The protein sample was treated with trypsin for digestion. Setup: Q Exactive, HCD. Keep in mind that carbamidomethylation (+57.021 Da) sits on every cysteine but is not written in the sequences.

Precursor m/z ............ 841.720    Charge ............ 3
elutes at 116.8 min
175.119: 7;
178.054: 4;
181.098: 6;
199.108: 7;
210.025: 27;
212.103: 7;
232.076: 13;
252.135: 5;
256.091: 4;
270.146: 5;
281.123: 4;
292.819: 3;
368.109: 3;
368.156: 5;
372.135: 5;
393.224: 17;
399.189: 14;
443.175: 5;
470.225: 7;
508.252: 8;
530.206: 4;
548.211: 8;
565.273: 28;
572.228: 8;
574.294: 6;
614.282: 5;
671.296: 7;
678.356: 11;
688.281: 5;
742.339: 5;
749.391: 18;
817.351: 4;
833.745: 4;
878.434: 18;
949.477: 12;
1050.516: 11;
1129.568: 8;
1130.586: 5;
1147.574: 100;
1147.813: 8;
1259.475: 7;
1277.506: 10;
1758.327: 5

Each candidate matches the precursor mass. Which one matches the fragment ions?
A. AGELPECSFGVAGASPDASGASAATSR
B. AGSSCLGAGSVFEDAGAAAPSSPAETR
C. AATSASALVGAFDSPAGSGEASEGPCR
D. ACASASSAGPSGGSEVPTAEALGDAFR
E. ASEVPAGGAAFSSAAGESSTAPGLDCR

ACASASSAGPSGGSEVPTAEALGDAFR, labeled D.

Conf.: firm
Peak annotations: 1147.574 = y(11)+; 565.273 = y(5)+; 749.391 = y(7)+; 878.434 = y(8)+; 393.224 = y(3)+; 399.189 = int PTAE; 232.076 = b(2)+; 949.477 = y(9)+; 678.356 = y(6)+; 1050.516 = y(10)+; 1277.506 = b(15)+; 508.252 = y(4)+; 548.211 = b(6)+; 1129.568 = y(11)-H2O+; 175.119 = y(1)+; 470.225 = int PTAEA; 199.108 = int PT; 181.098 = int PT-H2O; 574.294 = y(11)++; 443.175 = b(5)-H2O+; 270.146 = int PTA; 252.135 = int PTA-H2O; 372.135 = b(4)-H2O+; 688.281 = b(8)-H2O+; 530.206 = b(6)-H2O+